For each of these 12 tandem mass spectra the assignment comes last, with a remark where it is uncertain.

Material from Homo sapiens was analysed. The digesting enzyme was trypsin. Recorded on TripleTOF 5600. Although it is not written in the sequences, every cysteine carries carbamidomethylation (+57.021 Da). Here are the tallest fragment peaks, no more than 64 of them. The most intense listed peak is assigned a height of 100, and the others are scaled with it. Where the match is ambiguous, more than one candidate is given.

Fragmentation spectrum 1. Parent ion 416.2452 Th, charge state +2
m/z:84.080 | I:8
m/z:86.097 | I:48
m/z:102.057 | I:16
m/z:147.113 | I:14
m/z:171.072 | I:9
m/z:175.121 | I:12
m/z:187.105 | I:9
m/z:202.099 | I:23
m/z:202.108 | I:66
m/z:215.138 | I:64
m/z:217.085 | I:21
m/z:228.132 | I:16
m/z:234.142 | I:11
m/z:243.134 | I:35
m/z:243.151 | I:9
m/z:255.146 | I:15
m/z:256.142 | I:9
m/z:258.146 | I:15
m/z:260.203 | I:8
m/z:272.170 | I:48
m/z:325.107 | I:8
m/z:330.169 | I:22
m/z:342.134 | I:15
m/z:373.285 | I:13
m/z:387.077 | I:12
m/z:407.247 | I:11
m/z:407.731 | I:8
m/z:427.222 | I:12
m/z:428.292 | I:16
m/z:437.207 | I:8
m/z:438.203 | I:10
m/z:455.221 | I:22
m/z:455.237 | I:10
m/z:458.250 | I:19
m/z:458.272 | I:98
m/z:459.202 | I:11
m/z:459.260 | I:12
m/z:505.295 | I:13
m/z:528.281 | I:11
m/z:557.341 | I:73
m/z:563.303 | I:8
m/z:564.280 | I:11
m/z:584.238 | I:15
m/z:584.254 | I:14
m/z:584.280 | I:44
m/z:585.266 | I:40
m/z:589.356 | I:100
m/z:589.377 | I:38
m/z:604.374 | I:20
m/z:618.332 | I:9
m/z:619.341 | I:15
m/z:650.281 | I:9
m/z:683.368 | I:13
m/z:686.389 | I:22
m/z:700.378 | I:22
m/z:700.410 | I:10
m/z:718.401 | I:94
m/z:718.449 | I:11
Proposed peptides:
1) LESELIK	0.35
Peak annotations: 84.080 [imm K-NH3], 86.097 [imm L/I], 102.057 [imm E], 147.113 [y_1], 215.138 [a_2], 243.134 [b_2], 243.151 [y_4-NH3++], 330.169 [b_3], 373.285 [y_3], 407.247 [p-H2O++], 407.731 [p-NH3++], 589.356 [y_5], 718.401 [y_6]

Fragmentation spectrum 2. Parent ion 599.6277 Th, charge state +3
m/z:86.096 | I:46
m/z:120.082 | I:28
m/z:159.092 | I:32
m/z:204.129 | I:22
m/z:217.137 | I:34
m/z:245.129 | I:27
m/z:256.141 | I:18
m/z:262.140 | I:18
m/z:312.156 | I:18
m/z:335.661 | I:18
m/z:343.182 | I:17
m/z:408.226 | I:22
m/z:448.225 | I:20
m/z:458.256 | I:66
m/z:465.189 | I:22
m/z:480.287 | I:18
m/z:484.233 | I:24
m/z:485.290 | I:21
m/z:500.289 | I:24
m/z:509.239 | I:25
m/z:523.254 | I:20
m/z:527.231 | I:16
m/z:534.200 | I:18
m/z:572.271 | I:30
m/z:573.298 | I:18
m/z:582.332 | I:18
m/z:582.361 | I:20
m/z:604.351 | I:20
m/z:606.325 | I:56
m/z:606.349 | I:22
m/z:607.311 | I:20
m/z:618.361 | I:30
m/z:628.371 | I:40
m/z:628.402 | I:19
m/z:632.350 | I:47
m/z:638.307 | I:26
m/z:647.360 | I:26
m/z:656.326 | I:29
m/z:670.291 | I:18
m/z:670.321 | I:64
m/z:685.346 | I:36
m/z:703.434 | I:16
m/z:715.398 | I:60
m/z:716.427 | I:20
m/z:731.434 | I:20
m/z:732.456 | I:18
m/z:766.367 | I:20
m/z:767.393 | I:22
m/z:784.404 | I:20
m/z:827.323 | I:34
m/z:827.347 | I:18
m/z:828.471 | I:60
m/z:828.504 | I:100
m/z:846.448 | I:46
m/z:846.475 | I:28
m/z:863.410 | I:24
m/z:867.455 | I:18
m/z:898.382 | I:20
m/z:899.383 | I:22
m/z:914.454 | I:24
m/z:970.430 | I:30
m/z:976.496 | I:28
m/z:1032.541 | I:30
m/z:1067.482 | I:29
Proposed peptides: unknown

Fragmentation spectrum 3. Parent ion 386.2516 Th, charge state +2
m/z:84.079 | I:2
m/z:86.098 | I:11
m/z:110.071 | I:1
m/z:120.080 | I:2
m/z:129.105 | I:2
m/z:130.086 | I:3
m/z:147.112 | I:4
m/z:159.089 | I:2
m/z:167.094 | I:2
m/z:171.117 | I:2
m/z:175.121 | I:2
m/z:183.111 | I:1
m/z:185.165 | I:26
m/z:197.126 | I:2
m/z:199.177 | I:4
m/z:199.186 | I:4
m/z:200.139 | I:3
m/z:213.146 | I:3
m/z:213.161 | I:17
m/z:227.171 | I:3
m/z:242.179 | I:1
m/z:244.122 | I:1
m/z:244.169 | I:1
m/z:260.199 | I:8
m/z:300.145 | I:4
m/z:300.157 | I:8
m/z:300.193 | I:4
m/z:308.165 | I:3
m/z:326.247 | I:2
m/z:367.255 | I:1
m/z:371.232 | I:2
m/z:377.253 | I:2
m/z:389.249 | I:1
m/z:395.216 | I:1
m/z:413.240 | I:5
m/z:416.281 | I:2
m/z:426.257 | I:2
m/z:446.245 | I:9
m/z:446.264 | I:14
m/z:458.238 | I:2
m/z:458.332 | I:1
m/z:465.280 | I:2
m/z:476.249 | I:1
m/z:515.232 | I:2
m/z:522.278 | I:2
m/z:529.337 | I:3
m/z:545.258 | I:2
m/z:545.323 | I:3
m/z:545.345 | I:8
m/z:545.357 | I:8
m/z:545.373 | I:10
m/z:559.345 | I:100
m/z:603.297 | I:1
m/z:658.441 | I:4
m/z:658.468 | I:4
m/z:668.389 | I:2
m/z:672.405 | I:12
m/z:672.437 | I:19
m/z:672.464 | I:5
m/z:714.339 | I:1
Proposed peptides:
1) VLLGELK	0.80
Peak annotations: 86.098 [imm L/I], 129.105 [y_1-H2O], 130.086 [y_1-NH3], 147.112 [y_1], 185.165 [a_2], 213.161 [b_2], 260.199 [y_2], 300.157 [internal-LGE], 326.247 [b_3], 371.232 [y_3-H2O], 377.253 [p-H2O++], 389.249 [y_3], 413.240 [internal-LLGE], 446.264 [y_4], 559.345 [y_5], 672.437 [y_6]

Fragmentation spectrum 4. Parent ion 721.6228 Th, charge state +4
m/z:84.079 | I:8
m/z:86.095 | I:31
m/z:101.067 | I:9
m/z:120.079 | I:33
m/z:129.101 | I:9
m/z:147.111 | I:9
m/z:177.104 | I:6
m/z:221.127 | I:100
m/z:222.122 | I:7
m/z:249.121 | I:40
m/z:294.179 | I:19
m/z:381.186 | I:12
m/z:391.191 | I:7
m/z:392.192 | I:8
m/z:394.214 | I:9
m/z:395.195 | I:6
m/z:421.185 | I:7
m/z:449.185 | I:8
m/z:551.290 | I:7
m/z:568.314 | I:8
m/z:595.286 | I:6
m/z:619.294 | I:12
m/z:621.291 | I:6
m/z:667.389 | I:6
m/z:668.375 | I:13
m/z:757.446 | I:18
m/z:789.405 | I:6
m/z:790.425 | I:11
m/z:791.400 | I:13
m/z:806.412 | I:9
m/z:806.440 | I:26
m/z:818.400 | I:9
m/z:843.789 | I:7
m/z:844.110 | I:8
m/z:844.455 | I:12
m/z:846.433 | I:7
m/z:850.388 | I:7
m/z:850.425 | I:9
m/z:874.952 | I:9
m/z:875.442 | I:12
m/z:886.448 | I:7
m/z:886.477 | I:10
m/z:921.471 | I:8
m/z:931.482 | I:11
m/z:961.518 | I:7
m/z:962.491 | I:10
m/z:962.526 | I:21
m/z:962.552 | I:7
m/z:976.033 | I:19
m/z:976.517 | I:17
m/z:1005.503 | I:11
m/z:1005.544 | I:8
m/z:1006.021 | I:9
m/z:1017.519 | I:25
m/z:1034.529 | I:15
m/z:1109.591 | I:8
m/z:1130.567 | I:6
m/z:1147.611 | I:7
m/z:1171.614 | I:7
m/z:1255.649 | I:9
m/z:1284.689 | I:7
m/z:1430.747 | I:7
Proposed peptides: unidentified

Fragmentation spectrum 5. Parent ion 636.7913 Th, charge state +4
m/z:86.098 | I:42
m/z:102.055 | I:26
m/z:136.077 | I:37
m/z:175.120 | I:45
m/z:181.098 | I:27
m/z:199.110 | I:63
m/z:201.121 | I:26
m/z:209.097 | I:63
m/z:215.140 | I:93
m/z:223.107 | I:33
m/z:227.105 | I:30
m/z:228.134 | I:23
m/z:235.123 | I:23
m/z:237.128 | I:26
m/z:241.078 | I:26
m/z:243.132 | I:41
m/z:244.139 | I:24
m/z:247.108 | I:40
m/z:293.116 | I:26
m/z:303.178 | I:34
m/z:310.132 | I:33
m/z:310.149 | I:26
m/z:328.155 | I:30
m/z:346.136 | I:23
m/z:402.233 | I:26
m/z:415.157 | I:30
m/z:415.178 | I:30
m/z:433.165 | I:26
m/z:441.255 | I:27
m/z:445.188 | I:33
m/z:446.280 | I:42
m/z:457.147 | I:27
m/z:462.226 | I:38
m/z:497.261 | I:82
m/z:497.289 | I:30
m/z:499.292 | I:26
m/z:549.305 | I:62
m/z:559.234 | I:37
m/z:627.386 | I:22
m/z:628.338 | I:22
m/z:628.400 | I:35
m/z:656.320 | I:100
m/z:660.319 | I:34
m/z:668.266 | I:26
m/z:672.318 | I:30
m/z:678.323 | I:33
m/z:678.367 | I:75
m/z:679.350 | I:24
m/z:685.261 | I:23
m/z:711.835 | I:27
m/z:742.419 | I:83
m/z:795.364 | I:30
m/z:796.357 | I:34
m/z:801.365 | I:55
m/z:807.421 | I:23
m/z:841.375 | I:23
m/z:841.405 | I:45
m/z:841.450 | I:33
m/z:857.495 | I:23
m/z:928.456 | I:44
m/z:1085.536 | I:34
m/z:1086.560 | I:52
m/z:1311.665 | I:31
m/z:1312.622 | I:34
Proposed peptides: no peptide assigned

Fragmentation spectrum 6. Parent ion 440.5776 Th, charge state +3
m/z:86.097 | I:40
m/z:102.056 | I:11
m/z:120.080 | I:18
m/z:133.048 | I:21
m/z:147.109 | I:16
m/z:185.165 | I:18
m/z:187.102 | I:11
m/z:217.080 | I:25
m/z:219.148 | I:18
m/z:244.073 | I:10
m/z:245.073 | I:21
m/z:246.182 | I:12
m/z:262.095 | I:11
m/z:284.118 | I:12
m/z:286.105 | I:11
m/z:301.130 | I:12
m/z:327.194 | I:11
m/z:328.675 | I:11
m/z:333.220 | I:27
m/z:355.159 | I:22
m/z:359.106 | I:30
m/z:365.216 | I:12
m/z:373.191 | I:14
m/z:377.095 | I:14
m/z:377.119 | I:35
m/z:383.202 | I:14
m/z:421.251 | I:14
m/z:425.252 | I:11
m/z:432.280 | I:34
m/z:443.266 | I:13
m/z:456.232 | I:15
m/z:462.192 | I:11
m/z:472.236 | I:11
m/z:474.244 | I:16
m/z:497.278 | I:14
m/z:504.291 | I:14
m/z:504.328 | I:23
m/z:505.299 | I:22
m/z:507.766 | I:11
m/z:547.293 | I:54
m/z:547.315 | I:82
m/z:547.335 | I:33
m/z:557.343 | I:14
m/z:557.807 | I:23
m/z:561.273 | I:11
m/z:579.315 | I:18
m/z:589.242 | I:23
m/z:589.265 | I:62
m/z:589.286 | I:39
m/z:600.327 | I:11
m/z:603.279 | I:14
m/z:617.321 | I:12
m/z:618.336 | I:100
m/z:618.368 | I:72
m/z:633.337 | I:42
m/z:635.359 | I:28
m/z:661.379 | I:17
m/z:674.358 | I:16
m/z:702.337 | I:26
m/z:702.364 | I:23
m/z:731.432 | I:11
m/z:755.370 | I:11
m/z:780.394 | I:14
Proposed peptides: unknown

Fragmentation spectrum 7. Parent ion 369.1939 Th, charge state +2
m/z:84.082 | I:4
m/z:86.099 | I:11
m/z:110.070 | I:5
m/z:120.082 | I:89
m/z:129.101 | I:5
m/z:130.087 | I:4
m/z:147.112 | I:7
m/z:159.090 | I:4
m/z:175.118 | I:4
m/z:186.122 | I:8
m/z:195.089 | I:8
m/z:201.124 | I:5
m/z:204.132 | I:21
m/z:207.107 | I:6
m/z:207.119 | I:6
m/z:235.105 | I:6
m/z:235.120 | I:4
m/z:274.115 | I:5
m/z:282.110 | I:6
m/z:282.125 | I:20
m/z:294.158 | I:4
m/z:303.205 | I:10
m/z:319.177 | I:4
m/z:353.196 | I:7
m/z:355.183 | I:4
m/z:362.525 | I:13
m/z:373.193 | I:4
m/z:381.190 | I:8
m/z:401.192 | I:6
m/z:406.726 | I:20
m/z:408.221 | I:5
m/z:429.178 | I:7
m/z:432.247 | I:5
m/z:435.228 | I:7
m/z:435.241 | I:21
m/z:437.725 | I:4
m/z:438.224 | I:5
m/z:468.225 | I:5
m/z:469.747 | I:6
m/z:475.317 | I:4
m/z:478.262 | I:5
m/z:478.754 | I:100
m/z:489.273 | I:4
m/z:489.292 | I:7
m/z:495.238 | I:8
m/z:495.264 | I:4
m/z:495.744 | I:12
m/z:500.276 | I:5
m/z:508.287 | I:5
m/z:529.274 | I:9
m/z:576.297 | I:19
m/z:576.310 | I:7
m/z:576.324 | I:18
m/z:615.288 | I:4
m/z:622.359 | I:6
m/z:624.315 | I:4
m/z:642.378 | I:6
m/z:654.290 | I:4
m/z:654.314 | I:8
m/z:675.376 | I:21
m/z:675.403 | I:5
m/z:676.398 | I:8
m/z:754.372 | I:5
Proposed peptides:
1) SFADIGK	0.35
2) SFAEVGK	0.25
The fragments do not clearly separate these candidates.
Peak annotations for the leading candidate: 84.082 [imm K-NH3], 86.099 [imm L/I], 120.082 [imm F], 129.101 [y_1-H2O], 130.087 [y_1-NH3], 147.112 [y_1], 186.122 [y_2-H2O], 204.132 [y_2], 235.105 [b_2], 432.247 [y_4]

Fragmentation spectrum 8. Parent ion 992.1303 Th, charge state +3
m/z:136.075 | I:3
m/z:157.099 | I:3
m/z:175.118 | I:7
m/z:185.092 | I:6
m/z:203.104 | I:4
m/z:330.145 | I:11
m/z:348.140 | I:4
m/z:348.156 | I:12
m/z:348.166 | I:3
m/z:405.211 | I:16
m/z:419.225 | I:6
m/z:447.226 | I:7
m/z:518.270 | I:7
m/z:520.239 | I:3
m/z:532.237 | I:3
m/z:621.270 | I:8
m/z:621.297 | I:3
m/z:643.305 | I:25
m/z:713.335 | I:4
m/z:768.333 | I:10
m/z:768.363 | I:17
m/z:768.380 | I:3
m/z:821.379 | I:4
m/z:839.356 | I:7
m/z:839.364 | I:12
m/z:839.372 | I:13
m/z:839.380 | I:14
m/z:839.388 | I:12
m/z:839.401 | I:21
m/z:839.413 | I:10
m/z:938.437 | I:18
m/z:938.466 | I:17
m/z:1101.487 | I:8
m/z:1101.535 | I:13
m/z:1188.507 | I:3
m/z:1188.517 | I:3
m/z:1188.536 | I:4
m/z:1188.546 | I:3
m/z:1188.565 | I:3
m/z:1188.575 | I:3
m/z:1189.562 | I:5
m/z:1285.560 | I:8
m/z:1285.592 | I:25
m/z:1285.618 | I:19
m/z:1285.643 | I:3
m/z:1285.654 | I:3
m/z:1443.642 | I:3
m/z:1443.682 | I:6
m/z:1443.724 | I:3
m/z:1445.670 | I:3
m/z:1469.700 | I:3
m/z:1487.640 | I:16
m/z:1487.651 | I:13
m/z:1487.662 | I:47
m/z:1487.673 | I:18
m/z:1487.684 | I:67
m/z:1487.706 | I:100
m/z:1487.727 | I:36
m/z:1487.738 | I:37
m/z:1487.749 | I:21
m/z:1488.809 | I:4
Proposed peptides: unassigned

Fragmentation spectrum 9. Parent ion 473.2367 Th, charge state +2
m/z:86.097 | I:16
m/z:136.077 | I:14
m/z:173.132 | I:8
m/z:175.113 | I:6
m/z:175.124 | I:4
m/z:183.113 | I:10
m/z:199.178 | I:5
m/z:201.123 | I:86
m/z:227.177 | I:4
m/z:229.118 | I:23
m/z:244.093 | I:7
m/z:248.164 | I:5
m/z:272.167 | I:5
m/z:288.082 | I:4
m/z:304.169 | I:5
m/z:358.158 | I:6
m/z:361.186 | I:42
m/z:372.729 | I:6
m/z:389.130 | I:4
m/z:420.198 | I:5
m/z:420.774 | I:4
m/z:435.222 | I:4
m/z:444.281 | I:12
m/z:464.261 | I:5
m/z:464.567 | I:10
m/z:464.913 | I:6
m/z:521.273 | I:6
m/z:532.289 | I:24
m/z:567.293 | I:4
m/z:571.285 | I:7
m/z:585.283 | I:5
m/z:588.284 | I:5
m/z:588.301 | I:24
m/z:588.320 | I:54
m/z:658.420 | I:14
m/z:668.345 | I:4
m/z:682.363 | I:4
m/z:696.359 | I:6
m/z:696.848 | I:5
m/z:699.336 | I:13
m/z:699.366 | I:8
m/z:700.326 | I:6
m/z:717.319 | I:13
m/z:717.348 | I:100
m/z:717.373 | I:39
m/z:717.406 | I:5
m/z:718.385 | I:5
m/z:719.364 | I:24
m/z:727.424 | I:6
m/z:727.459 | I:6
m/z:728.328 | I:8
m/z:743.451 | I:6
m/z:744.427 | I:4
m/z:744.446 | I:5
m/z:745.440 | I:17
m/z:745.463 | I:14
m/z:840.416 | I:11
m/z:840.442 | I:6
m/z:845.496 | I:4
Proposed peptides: not identified

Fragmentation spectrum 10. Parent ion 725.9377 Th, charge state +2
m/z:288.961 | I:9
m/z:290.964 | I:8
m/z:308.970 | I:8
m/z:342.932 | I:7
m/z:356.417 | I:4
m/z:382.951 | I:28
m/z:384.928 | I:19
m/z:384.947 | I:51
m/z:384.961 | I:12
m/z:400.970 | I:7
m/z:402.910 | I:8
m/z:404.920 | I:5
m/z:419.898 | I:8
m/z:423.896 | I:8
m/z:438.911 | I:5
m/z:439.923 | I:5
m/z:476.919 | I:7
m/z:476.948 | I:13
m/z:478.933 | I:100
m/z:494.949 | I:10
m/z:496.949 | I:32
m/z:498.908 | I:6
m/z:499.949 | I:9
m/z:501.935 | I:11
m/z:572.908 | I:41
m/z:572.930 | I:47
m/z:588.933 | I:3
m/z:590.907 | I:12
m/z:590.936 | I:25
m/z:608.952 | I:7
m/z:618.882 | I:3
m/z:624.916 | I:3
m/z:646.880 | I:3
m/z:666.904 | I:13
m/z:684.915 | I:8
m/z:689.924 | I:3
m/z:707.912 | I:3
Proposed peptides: unassigned

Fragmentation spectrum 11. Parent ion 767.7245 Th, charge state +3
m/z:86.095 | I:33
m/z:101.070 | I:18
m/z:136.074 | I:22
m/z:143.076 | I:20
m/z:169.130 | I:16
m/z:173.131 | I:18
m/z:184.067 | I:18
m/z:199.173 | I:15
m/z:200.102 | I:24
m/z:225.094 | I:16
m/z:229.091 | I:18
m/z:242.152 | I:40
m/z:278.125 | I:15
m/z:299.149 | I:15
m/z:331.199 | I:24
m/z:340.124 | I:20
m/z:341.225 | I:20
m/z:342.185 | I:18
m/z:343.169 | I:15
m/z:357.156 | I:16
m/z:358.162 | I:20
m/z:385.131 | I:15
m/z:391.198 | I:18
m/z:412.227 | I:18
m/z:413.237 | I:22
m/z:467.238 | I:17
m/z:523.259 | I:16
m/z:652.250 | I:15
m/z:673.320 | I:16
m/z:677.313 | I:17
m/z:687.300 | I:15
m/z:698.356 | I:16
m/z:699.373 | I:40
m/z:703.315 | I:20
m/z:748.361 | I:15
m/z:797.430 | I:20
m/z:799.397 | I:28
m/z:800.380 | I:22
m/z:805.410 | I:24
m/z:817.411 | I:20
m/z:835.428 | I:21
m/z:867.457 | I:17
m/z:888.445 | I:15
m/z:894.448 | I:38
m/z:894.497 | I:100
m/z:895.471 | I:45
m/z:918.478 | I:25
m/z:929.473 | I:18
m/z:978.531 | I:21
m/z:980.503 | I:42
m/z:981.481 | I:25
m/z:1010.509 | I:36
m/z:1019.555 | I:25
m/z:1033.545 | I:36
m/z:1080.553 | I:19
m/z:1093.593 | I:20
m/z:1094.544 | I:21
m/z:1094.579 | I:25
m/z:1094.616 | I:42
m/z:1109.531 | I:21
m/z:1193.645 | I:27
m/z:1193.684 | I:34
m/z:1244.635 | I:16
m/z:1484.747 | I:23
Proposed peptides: no peptide assigned

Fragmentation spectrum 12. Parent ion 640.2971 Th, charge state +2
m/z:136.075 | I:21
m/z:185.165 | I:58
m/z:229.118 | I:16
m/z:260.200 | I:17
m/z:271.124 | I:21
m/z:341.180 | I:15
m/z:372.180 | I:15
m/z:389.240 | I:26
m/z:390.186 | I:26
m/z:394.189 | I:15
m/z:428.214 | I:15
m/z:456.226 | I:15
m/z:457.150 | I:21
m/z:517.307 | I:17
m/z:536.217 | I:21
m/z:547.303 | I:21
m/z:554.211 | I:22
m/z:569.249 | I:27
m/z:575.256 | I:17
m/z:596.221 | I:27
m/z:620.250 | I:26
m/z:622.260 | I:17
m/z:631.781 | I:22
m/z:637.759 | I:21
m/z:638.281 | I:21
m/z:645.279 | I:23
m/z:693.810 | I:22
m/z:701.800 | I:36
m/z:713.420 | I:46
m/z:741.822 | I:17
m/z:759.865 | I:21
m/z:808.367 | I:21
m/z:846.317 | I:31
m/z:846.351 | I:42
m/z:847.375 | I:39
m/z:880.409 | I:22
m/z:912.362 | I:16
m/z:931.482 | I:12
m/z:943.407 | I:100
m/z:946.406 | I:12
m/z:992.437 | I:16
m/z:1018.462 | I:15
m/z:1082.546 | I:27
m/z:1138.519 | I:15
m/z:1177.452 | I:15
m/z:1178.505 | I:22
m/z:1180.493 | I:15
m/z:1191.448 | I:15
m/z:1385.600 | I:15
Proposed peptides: unassigned